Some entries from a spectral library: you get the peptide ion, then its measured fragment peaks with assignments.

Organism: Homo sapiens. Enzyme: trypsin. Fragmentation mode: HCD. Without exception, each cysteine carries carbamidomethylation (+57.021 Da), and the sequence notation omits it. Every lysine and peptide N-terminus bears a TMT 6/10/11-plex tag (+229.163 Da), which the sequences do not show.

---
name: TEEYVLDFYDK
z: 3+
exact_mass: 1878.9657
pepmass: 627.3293
mzs: [110.071, 112.087, 116.071, 117.859, 119.049, 120.081, 120.086, 121.446, 121.451, 123.581, 133.043, 133.442, 136.076, 145.061, 147.113, 158.093, 159.092, 173.150, 175.119, 176.159, 187.071, 188.160, 201.124, 205.098, 213.087, 215.140, 227.103, 227.906, 227.919, 229.119, 229.167, 230.170, 232.140, 235.108, 245.077, 245.181, 248.181, 260.107, 260.197, 273.213, 283.144, 288.204, 301.208, 308.163, 315.258, 326.171, 331.220, 331.253, 343.255, 345.198, 376.230, 376.276, 414.290, 415.295, 430.288, 444.267, 456.339, 460.261, 473.257, 491.303, 508.292, 527.376, 528.379, 545.303, 554.778, 555.278, 561.309, 587.377, 589.303, 592.251, 597.821, 611.322, 611.822, 654.366, 660.858, 672.416, 703.287, 720.308, 724.373, 742.471, 743.342, 752.280, 752.366, 752.448, 754.388, 769.430, 801.447, 823.436, 833.400, 834.399, 851.434, 916.462, 932.498, 933.506, 966.486, 1048.255, 1079.543, 1544.305]
intensities: [3818, 588, 756, 481, 522, 9999, 547, 349, 462, 365, 573, 375, 9950, 452, 1572, 1265, 1525, 660, 3247, 660, 371, 635, 530, 366, 472, 487, 720, 605, 649, 799, 466, 7416, 503, 1649, 438, 547, 1711, 375, 606, 478, 478, 449, 616, 423, 638, 680, 455, 436, 1066, 1306, 411, 6367, 962, 1611, 769, 1236, 610, 958, 731, 5380, 1439, 1614, 4096, 443, 2893, 2895, 1356, 1326, 6425, 1116, 767, 716, 1139, 3906, 573, 654, 532, 576, 2291, 801, 419, 655, 9164, 780, 701, 1686, 1950, 816, 845, 897, 4436, 1461, 1073, 1094, 657, 504, 2741, 553]
label: [null, null, null, null, null, "immonium F", null, null, null, null, null, null, "immonium Y", null, null, null, null, null, null, null, null, null, "internal-LD-CO", null, null, null, null, null, null, "internal-LD", null, "tag ion", null, null, null, null, null, null, null, null, null, null, null, null, null, null, "b1+", null, null, null, null, "y1+", null, null, null, null, null, "b2+", null, "y2+", null, null, null, null, null, null, "a3+", null, "b3+", null, null, null, null, "y3+", null, null, null, null, "a4+", null, null, null, "b4+", null, null, null, null, "a5+", null, null, "b5+", "y5+", null, null, null, null, "b7+", null]
Certainty: 0.99

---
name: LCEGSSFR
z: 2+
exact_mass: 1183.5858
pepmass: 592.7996
mzs: [110.071, 112.087, 112.112, 113.071, 115.087, 116.071, 120.081, 133.043, 136.076, 157.108, 158.092, 173.150, 175.119, 175.157, 186.153, 188.160, 190.098, 193.097, 207.113, 212.103, 213.087, 227.908, 227.921, 228.097, 229.118, 229.167, 230.113, 230.170, 235.108, 246.156, 249.052, 258.108, 273.120, 290.081, 302.220, 305.161, 315.259, 317.203, 322.188, 329.239, 330.216, 331.217, 343.254, 347.103, 359.213, 370.171, 376.276, 387.199, 392.193, 442.323, 472.297, 475.289, 490.319, 496.251, 503.286, 506.317, 529.317, 536.248, 547.300, 553.274, 556.836, 556.926, 571.365, 583.797, 588.391, 604.331, 605.346, 614.326, 628.386, 632.327, 671.431, 682.317, 689.350, 699.424, 704.410, 732.403, 748.386, 758.368, 776.380, 798.491, 817.407, 825.316, 835.419, 842.348, 842.440, 845.402, 855.399, 863.412, 939.472, 955.420, 955.538, 982.484, 1009.454, 1010.443, 1012.453, 1026.470, 1027.454, 1027.586, 1029.591, 1030.575]
intensities: [863, 1283, 473, 383, 1022, 1451, 5493, 1302, 1736, 454, 2610, 535, 9524, 584, 483, 1049, 973, 414, 937, 314, 471, 309, 385, 312, 339, 629, 325, 9999, 420, 1835, 1190, 287, 475, 462, 342, 1018, 2208, 291, 508, 565, 421, 525, 2433, 398, 342, 1064, 1629, 504, 395, 390, 279, 317, 446, 279, 1284, 319, 670, 311, 326, 2206, 328, 327, 1193, 613, 278, 742, 410, 496, 303, 1008, 439, 559, 1228, 1848, 307, 305, 1041, 484, 1868, 538, 286, 356, 1357, 2177, 696, 951, 912, 1938, 425, 1327, 281, 502, 701, 1389, 512, 1046, 5983, 601, 666, 958]
label: [null, "immonium R-NH3", null, null, null, null, "immonium F", "immonium C(cam)", null, "y1-H2O+", "y1-NH3+", null, "y1+", null, null, null, null, null, null, null, null, null, null, null, null, null, null, "tag ion", null, null, null, null, null, null, null, "y2-NH3+", "a1+", null, "y2+", null, null, null, "b1+", "internal-CEG", null, null, null, null, "y3-NH3+", null, null, "a2+", null, "y4+", "b2+", null, null, "y5-NH3+", null, "y5+", null, null, null, "precursor-H2O++", null, "a3+", null, null, null, "b3+", null, "y6+", "b4+", null, null, null, "a5+", "b5-H2O+", "b5+", null, null, "y7-NH3+", "a6+", "y7+", null, "b6-H2O+", null, "b6+", null, null, null, null, null, null, null, null, null, null, null, null]
Certainty: 0.99

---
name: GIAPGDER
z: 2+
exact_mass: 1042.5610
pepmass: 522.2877
mzs: [110.071, 112.087, 113.071, 115.087, 116.071, 120.081, 136.076, 141.102, 154.061, 155.081, 156.077, 157.109, 158.092, 169.097, 172.072, 173.150, 175.119, 175.156, 186.153, 188.160, 198.124, 217.082, 226.119, 227.102, 230.170, 235.083, 244.129, 245.077, 248.181, 251.114, 252.097, 257.171, 259.197, 269.124, 270.108, 286.151, 287.135, 287.192, 304.161, 314.146, 326.183, 330.236, 341.146, 343.209, 358.229, 371.156, 372.281, 376.276, 399.151, 399.293, 400.276, 401.214, 402.162, 416.177, 417.163, 427.324, 440.225, 443.318, 457.252, 471.313, 513.231, 513.284, 513.329, 514.340, 538.224, 539.209, 556.236, 568.364, 573.262, 586.340, 587.344, 597.392, 625.388, 627.276, 642.416, 643.375, 644.299, 668.430, 686.363, 700.384, 701.385, 740.414, 757.383, 814.406, 841.468, 868.416, 869.456, 871.435, 885.446, 886.444, 888.455]
intensities: [1017, 750, 173, 345, 783, 101, 201, 130, 267, 149, 158, 175, 818, 168, 227, 144, 5229, 124, 176, 220, 126, 104, 212, 317, 2428, 240, 149, 122, 285, 120, 245, 132, 239, 610, 947, 433, 679, 1615, 9999, 176, 251, 128, 173, 162, 338, 122, 1625, 568, 483, 174, 2790, 227, 126, 191, 105, 143, 118, 757, 515, 4040, 363, 161, 147, 107, 154, 133, 941, 123, 652, 418, 472, 103, 477, 203, 114, 128, 535, 448, 129, 317, 693, 4238, 230, 638, 230, 277, 422, 254, 920, 2632, 1732]
label: [null, "immonium R-NH3", null, null, null, null, null, "internal-AP-CO", null, "internal-PG", null, "y1-H2O+", "y1-NH3+", "internal-AP", null, null, "y1+", null, null, null, null, "internal-DE-CO", "internal-APG", null, "tag ion", null, null, "internal-DE", null, null, null, null, "a1+", null, "internal-PGD", "y2-H2O+", "y5++", "b1+", "y2+", null, null, null, "internal-APGD", null, null, null, "a2+", null, "internal-PGDE", null, "b2+", null, "y3-NH3+", null, null, null, null, "a3+", null, "b3+", null, "precursor-H2O++", null, null, null, null, "y5-NH3+", "b4+", "y5+", null, null, "a5+", "b5+", "y6-NH3+", null, null, "y6+", null, null, null, null, "b6+", "y7+", null, null, null, "b7+", null, null, null, null]
Certainty: 0.99